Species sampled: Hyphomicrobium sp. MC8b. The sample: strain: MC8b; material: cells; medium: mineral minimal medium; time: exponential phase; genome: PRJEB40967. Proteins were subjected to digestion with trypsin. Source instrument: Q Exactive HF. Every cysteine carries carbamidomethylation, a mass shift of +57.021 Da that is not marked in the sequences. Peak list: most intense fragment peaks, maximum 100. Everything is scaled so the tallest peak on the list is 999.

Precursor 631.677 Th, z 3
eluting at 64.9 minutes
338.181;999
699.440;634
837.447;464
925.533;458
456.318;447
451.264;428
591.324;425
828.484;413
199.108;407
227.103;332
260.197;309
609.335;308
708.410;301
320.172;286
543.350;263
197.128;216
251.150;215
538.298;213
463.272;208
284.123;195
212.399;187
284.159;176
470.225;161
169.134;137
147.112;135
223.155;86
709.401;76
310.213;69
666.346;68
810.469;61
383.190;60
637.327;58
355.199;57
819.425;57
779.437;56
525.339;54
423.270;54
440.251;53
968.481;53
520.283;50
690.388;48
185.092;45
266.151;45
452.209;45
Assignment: unidentified